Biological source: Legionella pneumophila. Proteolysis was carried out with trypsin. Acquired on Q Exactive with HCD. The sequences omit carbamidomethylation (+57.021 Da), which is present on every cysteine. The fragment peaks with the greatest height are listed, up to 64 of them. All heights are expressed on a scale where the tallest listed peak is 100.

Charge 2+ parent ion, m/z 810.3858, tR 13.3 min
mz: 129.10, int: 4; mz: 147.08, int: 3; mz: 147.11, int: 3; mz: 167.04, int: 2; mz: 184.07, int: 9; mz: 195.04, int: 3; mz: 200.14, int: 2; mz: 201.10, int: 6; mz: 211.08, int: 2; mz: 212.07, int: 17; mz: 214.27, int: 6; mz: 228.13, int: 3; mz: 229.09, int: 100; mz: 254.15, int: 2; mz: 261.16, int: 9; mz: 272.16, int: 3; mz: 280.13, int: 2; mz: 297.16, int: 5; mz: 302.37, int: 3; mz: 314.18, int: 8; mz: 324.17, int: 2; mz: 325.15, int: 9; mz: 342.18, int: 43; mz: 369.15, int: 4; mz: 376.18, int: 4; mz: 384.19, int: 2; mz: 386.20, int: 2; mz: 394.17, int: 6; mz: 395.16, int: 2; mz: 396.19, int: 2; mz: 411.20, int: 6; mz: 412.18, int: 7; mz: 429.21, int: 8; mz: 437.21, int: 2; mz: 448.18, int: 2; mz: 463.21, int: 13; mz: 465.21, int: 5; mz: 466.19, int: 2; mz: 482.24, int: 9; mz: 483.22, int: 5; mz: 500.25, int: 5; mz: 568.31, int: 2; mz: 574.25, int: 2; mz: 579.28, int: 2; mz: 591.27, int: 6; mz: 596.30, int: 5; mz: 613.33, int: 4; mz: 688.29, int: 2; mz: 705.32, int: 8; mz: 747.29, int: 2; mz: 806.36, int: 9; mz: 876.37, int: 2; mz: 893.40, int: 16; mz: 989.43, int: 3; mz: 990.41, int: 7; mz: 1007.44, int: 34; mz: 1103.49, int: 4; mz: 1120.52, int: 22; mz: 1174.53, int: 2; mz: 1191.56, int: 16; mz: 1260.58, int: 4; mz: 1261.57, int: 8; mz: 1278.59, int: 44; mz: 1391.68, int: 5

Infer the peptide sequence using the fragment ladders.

Neutral precursor mass: 1618.757 Da, from m/z 810.3858 at charge 2+.

y series | from C-terminus | start H2O + H+ (19.018):
y1 147.11: +128.09 = K
y2 261.16: +114.05 = N
y3 376.18: +115.02 = D
y4 463.21: +87.03 = S
y5 591.27: +128.06 = Q
y6 705.32: +114.05 = N
y7 806.36: +101.04 = T
y8 893.40: +87.04 = S
y9 1007.44: +114.04 = N
y10 1120.52: +113.08 = L/I
y11 1191.56: +71.04 = A
y12 1278.59: +87.03 = S
y13 1391.68: +113.09 = L/I
From the last y ion up to MH+: 228.08 = possibly M + P, or N + N

b series, read from the N-terminus, beginning at a proton (1.007):
b2 229.09: +228.08 = possibly M + P, or N + N
b3 342.18: +113.09 = L/I
b4 429.21: +87.03 = S
b5 500.25: +71.04 = A
b6 613.33: +113.08 = L/I

Partial sequence: [228.08]LSALNSTNQSDNK. Each L may be isoleucine.

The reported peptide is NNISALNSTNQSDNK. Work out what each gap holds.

NN weighs 228.086, for the gap of 228.08.
The peptide's calculated mass is 1618.755 Da.

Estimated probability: 99%
Assignments: y1 +K at 147.11, y2 +N at 261.16, y3 +D at 376.18, y4 +S at 463.21, y5 +Q at 591.27, y6 +N at 705.32, y7 +T at 806.36, y8 +S at 893.40, y9 +N at 1007.44, y10 +L at 1120.52, y11 +A at 1191.56, y12 +S at 1278.59, y13 +I at 1391.68, b2 +NN at 229.09, b3 +I at 342.18, b4 +S at 429.21, b5 +A at 500.25, b6 +L at 613.33, y1-H2O at 129.10, y5-NH3 at 574.25, y6-NH3 at 688.29, y8-NH3 at 876.37, y9-H2O at 989.43, y9-NH3 at 990.41, y10-NH3 at 1103.49, y11-NH3 at 1174.53, y12-H2O at 1260.58, y12-NH3 at 1261.57, b2-H2O at 211.08, b2-NH3 at 212.07, b3-H2O at 324.17, b3-NH3 at 325.15, b4-H2O at 411.20, b4-NH3 at 412.18, b5-H2O at 482.24, b5-NH3 at 483.22, b6-NH3 at 596.30, a2 at 201.10, a3 at 314.18, int. NI-CO at 200.14, int. NI at 228.13, int. ISA-H2O at 254.15, int. ISA at 272.16, int. NISA at 386.20